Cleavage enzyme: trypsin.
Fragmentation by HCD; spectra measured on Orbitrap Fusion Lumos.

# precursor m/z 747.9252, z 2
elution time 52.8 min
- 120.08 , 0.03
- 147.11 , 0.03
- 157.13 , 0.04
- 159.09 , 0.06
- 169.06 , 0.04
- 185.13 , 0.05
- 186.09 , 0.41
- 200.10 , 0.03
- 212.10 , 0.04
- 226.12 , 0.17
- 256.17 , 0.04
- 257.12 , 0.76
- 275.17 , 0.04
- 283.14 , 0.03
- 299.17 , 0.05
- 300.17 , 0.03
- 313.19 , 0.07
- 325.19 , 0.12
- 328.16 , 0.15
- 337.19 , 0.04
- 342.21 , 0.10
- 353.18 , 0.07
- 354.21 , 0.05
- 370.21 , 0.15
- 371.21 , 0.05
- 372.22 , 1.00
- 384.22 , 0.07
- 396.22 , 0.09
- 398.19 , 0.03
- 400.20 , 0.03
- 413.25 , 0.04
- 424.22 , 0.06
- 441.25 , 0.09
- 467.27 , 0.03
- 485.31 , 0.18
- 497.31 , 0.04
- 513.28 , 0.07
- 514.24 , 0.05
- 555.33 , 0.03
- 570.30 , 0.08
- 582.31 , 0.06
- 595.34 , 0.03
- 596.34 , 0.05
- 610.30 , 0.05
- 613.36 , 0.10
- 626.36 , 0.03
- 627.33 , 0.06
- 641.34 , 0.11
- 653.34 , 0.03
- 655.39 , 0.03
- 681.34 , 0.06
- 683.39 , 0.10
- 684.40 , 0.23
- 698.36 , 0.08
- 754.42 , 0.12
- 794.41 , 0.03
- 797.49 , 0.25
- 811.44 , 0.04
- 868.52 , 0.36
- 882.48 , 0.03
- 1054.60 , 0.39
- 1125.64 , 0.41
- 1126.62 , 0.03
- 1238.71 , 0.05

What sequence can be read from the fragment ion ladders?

The precursor ion at m/z 747.9252 carries charge 2+, so its neutral mass is 1493.836 Da.

y fragments, read from the C-terminus, starting with one water and one proton (19.018):
y1 147.11: +128.09 = K
y2 275.17: +128.06 = Q
y3 372.22: +97.05 = P
y4 485.31: +113.09 = L/I
y5 613.36: +128.05 = Q
y6 684.40: +71.04 = A
y7 797.49: +113.09 = L/I
y8 868.52: +71.03 = A
y9 1054.60: +186.08 = W
y10 1125.64: +71.04 = A
y11 1238.71: +113.07 = L/I
From the last y ion up to MH+: 256.13 = a mass that would fit Q + Q

We read the b series from the N-terminus, starting from a proton (1.007):
b2 186.09: +185.08 = tentatively A + N, or G + Q, order unknown
b3 257.12: +71.03 = A
b4 370.21: +113.09 = L/I
b5 441.25: +71.04 = A
b6 627.33: +186.08 = W
b7 698.36: +71.03 = A
b8 811.44: +113.08 = L/I
b9 882.48: +71.04 = A

So far the sequence reads [gap 185.08]ALAWALAQLPQK, with masses in place of the unread parts. I and L are not distinguished.

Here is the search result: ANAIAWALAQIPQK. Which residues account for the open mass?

The gap of 185.08 is AN, calculated 185.080.
Whole peptide: calculated 1493.835 Da, measured 1493.836.

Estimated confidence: almost certain, 99%
Assignments:
  147.11 y1
  275.17 y2
  372.22 y3
  485.31 y4
  613.36 y5
  684.40 y6
  797.49 y7
  868.52 y8
  1054.60 y9
  1125.64 y10
  1238.71 y11
  655.39 y12++
  186.09 b2
  257.12 b3
  370.21 b4
  441.25 b5
  627.33 b6
  698.36 b7
  811.44 b8
  882.48 b9
  354.21 y3-H2O
  596.34 y5-NH3
  169.06 b2-NH3
  353.18 b4-NH3
  424.22 b5-NH3
  610.30 b6-NH3
  681.34 b7-NH3
  794.41 b8-NH3
  342.21 a4
  413.25 a5
  157.13 internal AI-CO
  185.13 internal AI
  200.10 internal AQ
  226.12 internal PQ
  256.17 internal AIA
  299.17 internal NAI
  313.19 internal LAQ
  371.21 internal IAW
  384.22 internal ALAQ
  159.09 imm. W